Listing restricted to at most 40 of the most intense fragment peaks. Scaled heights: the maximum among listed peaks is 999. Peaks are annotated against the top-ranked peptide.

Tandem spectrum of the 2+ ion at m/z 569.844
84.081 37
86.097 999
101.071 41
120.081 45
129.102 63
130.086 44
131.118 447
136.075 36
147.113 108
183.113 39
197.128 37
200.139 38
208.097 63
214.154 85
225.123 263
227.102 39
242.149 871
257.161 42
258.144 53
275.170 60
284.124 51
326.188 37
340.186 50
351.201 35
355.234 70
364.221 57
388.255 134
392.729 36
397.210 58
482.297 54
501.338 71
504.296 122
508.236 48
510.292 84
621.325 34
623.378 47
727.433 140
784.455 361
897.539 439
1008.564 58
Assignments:
y1 147.11
y2 275.17
y3 388.26
y4 501.34
y6 727.43
y6(2+) 364.22
y7 784.46
y7(2+) 392.73
y8 897.54
b2 242.15
b3 355.23
y1-H2O 129.10
y1-NH3 130.09
y2-H2O 257.16
y2-NH3 258.14
y9-NH3 1008.56
y9-H2O(2+) 504.30
b2-NH3 225.12
b6-NH3 621.33
a2 214.15
int PE 227.10
int GPE 284.12
int PEI 340.19
int LGPE 397.21
imm(K-NH3) 84.08
imm(L/I) 86.10
imm(Q) 101.07
Likeliest peptide: LQLGPEILQK [secure]
Mods: none | Backbone bonds with an ion: 7 of 9 | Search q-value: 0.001

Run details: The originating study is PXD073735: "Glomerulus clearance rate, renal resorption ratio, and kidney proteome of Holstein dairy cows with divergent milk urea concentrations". Source species: Bos taurus. The sample: strain: German Holstein; material: kidney cortex and medulla; medium: total mixed ration, 15% crude protein. Digestion enzyme: trypsin. Instrument: Q Exactive HF.